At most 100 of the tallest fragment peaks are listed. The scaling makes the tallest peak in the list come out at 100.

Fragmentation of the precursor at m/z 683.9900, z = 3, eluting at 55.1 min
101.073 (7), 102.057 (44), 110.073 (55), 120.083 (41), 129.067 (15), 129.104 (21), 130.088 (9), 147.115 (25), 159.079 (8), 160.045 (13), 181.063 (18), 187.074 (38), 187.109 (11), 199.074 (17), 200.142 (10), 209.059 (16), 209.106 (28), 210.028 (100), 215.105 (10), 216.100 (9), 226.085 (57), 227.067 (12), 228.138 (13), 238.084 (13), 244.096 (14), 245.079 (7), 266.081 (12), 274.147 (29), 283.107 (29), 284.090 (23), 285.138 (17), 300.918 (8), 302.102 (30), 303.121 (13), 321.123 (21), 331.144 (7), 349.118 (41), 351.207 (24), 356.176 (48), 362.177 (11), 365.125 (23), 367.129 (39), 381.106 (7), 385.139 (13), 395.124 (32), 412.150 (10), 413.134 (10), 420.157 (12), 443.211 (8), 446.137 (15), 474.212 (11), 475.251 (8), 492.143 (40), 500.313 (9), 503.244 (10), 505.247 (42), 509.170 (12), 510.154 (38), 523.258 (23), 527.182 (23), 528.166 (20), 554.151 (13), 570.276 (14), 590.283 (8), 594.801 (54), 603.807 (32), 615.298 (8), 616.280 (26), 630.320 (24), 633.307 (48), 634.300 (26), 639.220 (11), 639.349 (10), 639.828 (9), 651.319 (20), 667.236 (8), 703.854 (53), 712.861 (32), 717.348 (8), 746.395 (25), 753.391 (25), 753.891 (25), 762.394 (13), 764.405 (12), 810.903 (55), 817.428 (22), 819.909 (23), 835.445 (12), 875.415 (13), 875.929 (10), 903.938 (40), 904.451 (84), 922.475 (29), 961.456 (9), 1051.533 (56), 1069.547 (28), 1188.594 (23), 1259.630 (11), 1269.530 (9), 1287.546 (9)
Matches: unassigned
Precursor neutral mass: 2048.948 Da

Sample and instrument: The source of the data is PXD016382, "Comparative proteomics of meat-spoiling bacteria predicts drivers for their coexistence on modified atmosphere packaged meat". Sample conditions: material: bacterial cells; medium: meat simulation medium; time: exponential growth phase. Protein digestion was performed with trypsin. Which instrument and fragmentation? Q Exactive HF-X and HCD.